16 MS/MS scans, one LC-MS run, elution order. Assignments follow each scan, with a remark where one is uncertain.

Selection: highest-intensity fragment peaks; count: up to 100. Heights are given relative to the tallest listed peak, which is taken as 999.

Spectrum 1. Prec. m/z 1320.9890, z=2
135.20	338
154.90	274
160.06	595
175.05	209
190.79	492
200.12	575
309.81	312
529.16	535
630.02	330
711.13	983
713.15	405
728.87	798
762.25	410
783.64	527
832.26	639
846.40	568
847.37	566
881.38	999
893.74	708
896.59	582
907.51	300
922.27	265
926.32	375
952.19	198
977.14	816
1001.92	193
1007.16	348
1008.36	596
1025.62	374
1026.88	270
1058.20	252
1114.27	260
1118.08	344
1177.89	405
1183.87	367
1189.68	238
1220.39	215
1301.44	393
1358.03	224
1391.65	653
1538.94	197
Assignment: none found

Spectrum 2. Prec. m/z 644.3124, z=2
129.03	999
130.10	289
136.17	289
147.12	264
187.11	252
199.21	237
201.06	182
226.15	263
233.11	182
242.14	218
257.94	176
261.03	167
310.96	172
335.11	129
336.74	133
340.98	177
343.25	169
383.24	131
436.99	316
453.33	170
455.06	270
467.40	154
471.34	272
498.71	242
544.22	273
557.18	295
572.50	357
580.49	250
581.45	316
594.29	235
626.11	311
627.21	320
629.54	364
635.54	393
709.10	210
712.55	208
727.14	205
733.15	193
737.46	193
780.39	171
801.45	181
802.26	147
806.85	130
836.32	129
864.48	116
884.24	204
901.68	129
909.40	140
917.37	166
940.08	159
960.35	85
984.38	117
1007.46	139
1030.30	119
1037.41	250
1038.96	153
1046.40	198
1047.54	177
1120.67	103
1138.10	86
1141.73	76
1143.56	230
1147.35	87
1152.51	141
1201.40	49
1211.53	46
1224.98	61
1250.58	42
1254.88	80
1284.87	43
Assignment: QLQQQEEEQK (35%)
Assignments: y1-H2O at 129.03 | y1 at 147.12 | b2 at 242.14 | y9++ at 580.49 | b5 at 626.11 | precursor-H2O++ at 635.54 | b6-H2O at 737.46 | b7 at 884.24 | y8 at 1046.40

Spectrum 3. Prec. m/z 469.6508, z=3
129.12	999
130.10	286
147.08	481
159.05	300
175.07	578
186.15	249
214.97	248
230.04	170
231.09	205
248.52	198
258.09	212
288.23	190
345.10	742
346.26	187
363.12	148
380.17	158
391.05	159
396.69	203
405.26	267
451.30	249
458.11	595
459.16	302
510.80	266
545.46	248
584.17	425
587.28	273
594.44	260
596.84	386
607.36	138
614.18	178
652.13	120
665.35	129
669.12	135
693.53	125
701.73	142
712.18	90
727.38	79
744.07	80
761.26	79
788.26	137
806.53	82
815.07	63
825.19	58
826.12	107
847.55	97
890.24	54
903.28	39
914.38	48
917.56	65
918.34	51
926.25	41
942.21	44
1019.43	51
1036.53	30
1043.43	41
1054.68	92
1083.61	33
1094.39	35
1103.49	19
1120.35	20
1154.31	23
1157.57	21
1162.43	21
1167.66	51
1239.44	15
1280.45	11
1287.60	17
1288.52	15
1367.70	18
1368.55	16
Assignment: no peptide assigned

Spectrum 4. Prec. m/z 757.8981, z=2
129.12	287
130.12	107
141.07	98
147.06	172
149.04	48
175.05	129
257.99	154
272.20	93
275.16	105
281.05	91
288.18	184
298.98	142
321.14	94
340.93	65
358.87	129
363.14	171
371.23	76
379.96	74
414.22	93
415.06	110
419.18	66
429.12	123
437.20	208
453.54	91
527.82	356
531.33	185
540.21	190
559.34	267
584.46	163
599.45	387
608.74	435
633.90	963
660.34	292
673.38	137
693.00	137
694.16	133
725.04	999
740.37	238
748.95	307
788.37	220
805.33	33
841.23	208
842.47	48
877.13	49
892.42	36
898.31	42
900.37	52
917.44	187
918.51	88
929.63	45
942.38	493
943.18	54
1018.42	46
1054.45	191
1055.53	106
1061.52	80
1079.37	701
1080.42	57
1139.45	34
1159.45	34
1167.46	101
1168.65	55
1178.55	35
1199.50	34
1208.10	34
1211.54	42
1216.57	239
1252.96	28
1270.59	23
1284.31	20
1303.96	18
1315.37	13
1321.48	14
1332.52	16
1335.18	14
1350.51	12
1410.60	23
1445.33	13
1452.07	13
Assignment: not identified

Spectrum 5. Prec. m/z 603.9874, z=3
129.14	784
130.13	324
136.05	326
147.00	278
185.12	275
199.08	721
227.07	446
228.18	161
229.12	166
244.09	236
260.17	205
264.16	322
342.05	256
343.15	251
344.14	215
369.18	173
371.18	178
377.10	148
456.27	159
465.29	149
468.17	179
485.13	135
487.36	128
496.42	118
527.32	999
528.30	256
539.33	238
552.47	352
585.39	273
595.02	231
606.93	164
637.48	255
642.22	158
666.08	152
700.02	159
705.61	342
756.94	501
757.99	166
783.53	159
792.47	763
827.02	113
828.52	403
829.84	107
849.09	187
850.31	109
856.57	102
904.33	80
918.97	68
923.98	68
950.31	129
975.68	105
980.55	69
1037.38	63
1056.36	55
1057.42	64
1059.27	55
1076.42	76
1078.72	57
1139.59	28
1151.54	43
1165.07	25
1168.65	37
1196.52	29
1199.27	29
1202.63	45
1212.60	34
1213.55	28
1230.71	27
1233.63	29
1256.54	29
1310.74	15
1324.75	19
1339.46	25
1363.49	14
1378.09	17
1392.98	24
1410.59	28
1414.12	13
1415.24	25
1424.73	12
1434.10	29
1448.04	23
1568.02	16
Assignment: ILANGEIVQDDDPRVR (65%)
Assignments: a2 at 199.08 | b2 at 227.07 | y4++ at 264.16 | y4 or b10++ at 527.32 | y10++ at 606.93 | y5 or b12++ at 642.22 | y12++ at 700.02 | y13++ at 756.94 | y14-H2O++ at 783.53 | y14++ at 792.47 | y15++ at 849.09 | b11-NH3 at 1151.54 | b11 at 1168.65 | y10 at 1212.60 | y10 isotope at 1213.55

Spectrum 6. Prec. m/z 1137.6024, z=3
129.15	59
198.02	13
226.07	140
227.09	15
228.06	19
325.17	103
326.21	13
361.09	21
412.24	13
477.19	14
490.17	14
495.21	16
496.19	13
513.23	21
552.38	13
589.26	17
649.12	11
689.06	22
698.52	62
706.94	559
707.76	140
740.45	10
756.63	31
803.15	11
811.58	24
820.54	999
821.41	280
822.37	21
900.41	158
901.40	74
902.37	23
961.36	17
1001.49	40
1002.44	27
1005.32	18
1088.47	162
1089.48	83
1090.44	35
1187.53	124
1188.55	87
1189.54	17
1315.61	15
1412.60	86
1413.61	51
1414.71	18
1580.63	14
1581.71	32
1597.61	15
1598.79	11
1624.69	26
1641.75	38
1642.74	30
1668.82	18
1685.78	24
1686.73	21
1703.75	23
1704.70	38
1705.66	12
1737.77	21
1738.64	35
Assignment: no confident match

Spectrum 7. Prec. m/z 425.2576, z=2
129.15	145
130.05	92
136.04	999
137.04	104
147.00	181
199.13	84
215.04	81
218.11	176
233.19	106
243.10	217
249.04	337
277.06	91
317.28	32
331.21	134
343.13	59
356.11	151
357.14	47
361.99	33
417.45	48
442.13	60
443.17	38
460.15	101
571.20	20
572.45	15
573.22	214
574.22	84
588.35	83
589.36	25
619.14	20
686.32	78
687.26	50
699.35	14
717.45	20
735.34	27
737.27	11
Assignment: YLIEIAK (95%)
Assignments: y1 at 147.00 | y2 at 218.11 | a2 at 249.04 | b2 at 277.06 | y3 at 331.21 | y4-H2O at 442.13 | y4 at 460.15 | y5 at 573.22 | y5 isotope at 574.22 | y6 at 686.32

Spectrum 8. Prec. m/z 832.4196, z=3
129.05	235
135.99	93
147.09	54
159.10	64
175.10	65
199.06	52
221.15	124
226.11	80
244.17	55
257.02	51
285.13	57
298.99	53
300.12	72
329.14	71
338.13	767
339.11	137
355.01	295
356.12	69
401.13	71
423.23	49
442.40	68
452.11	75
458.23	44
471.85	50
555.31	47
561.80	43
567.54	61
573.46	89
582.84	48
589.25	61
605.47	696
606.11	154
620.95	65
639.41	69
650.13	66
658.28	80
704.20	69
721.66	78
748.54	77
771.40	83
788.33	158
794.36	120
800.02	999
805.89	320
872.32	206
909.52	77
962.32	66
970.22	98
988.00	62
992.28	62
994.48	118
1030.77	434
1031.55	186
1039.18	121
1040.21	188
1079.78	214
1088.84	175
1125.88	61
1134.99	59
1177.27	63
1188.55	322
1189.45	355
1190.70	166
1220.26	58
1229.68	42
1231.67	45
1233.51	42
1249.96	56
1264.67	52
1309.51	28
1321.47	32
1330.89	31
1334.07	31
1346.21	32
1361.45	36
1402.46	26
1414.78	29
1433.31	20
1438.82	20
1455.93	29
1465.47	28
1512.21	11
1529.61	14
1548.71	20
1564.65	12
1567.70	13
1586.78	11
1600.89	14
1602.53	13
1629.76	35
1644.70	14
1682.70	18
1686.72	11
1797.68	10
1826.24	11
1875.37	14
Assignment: unknown

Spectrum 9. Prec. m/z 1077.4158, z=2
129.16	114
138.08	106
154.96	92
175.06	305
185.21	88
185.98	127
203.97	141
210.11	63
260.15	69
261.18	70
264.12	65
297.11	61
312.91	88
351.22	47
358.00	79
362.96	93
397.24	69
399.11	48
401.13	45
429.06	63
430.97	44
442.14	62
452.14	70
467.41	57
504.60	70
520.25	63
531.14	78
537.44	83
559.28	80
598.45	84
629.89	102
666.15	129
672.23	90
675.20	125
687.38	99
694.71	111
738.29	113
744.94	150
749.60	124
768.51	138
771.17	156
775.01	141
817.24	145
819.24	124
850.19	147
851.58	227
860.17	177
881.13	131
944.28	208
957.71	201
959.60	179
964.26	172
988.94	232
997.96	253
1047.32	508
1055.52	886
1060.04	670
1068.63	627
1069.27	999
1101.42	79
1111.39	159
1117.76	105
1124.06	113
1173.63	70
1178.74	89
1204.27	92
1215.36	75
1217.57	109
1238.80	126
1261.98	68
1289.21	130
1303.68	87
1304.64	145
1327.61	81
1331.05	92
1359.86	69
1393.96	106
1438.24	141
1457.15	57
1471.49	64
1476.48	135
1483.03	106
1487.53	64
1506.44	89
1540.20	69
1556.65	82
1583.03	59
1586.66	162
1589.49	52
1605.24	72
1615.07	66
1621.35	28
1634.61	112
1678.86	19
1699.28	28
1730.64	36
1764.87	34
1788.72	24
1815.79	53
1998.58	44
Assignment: not identified

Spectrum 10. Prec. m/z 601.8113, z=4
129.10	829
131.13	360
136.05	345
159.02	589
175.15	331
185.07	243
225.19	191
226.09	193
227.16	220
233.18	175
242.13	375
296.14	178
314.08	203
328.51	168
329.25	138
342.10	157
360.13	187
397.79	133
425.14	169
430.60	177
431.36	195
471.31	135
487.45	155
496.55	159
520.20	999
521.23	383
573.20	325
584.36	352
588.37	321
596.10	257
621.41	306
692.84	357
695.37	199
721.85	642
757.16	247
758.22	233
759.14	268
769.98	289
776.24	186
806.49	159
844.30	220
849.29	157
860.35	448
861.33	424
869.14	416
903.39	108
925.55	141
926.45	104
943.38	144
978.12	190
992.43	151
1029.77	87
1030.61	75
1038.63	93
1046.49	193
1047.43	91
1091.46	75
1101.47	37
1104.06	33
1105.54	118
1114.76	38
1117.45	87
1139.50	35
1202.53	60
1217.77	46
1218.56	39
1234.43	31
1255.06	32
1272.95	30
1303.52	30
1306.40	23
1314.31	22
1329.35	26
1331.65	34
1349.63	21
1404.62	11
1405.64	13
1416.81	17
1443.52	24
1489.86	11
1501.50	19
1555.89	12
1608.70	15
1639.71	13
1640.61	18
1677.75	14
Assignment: IQSPEIKEYNGVWPKDPFTR (45%); IQSPELKEYNGVWPKDPFTR (45%)
Assignments under the best match: immonium Y at 136.05 | immonium W at 159.02 | y1 at 175.15 | b2-NH3 at 225.19 | b2 at 242.13 | b3 at 329.25 | y7++ at 430.60 | y4 at 520.20 | y4 isotope at 521.23 | y9++ at 573.20 | b11-H2O++ at 621.41 | y17+++ at 692.84 | y18+++ at 721.85 | y7 at 860.35 | y14++ at 869.14 | b8 or y15++ at 925.55 | b16++ at 943.38 | y17++ at 1038.63 | y8 at 1046.49 | y8 isotope at 1047.43 | y13 at 1608.70

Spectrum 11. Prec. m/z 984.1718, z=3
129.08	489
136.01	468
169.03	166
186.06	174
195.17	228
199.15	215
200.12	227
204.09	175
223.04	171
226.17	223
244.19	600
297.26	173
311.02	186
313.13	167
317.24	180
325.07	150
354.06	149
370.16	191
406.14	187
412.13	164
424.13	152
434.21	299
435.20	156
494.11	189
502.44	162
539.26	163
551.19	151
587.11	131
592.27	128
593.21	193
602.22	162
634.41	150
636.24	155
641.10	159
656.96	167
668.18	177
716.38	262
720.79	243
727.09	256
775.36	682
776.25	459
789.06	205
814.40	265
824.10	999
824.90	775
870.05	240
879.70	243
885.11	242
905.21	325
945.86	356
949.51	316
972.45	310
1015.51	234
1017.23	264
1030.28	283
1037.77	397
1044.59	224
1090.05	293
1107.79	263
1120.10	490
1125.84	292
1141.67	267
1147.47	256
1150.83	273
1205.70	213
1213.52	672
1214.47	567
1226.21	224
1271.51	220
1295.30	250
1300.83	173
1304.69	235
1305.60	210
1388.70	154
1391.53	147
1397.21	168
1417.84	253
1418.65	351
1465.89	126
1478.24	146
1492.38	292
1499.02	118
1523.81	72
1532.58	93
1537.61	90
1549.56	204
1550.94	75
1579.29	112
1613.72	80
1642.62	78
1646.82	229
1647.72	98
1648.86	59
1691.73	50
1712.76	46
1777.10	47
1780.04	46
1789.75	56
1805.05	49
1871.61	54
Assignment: not identified

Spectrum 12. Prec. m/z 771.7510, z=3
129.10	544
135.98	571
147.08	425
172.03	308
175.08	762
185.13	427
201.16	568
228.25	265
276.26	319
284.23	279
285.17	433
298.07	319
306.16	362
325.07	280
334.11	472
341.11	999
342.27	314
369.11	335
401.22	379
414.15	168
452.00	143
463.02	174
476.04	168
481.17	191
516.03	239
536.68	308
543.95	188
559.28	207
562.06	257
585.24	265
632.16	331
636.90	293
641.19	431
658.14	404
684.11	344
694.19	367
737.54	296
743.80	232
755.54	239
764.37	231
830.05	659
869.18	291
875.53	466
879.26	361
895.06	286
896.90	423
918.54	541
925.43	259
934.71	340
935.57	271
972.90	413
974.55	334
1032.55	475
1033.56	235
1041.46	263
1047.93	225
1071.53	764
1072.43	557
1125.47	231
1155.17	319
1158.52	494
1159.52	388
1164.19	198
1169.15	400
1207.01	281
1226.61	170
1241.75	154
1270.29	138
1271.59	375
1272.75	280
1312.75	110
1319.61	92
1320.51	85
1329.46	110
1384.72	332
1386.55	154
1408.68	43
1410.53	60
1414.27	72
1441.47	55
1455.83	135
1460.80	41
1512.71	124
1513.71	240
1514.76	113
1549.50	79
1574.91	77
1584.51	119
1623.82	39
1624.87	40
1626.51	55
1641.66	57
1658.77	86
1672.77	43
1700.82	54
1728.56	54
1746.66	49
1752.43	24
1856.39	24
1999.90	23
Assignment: not identified

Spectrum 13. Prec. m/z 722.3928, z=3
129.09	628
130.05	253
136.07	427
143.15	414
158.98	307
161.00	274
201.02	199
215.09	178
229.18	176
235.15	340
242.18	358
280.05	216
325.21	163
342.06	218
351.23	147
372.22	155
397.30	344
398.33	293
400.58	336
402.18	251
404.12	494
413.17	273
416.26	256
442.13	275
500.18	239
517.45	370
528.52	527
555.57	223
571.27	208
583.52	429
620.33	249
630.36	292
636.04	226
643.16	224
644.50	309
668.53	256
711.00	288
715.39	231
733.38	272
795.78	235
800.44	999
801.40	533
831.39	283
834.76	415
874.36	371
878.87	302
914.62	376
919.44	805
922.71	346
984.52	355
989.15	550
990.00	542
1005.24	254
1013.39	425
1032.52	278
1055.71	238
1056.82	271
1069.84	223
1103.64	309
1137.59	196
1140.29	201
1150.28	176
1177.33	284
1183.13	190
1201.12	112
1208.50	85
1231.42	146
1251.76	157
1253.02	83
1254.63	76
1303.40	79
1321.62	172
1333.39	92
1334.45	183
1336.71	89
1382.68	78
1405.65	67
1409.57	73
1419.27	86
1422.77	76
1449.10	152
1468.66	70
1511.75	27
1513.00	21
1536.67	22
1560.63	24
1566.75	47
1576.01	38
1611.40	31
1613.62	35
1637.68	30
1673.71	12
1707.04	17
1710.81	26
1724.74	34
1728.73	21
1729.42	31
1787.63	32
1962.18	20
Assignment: no peptide assigned

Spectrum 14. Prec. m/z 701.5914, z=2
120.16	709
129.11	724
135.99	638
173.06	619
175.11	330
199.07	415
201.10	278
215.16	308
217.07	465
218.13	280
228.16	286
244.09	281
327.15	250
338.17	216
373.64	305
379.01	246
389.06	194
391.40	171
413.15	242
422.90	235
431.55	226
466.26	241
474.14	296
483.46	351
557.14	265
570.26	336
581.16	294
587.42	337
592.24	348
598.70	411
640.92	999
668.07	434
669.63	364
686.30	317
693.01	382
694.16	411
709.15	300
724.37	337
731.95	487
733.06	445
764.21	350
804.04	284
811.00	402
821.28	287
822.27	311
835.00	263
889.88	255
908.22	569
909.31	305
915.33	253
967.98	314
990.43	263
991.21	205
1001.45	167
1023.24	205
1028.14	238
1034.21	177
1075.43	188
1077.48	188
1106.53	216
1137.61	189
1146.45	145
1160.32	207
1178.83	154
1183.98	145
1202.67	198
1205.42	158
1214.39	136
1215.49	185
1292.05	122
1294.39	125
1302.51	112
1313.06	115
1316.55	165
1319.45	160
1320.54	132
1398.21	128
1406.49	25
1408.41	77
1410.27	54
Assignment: not identified

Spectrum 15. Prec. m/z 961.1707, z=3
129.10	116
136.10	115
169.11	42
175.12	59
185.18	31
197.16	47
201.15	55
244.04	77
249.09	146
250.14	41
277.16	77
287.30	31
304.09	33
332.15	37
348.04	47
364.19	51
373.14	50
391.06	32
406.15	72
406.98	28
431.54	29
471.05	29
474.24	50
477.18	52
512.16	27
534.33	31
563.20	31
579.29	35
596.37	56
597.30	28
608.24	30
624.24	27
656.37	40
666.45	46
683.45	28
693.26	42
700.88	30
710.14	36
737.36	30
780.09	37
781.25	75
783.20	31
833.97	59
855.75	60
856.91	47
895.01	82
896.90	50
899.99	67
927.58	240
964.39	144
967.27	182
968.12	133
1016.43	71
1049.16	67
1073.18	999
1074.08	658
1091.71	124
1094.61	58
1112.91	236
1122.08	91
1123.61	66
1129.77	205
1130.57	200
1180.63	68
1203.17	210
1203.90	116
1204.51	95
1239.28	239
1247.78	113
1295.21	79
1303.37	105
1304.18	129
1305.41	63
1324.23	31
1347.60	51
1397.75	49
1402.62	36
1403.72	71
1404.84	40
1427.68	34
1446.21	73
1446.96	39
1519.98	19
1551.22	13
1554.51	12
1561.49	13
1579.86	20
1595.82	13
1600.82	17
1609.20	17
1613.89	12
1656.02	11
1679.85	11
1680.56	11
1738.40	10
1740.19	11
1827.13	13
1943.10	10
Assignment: LYEAFLPDNFIRPQTDQAVEVFIR (95%)
Assignments: immonium Y at 136.10 | y1 at 175.12 | a2 at 249.09 | b2 at 277.16 | y5++ at 332.15 | b3 at 406.15 | b4 at 477.18 | y4 at 534.33 | b5 at 624.24 | b6 at 737.36 | y16++ at 967.27 | y18++ at 1073.18 | y19++ at 1129.77 | y20++ at 1203.17 | y22++ at 1303.37 | y12 at 1402.62

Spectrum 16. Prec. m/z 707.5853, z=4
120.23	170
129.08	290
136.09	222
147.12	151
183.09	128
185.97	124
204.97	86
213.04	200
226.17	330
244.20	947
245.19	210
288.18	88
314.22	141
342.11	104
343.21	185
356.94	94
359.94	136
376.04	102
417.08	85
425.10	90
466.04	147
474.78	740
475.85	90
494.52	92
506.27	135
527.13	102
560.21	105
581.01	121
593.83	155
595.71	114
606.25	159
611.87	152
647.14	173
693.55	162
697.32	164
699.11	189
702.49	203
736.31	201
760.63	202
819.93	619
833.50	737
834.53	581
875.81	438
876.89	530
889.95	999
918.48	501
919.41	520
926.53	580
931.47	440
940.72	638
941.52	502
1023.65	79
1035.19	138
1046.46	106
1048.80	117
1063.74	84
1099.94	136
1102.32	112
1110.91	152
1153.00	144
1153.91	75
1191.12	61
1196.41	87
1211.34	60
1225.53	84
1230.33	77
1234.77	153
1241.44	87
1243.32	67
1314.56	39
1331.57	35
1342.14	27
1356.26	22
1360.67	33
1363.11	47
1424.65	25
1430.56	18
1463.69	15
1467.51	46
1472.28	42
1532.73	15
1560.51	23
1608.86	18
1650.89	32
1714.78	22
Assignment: unassigned

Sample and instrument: Sample origin: Xenopus laevis. Conditions of this sample: material: egg extract; extract: biotinylated H3.3 N-terminal tail peptide pull-down, streptavidin beads. Enzyme used for proteolysis: trypsin. Peptides were fragmented with HCD and the spectra were recorded on Orbitrap Fusion. Fragment tolerance: 0.5 m/z.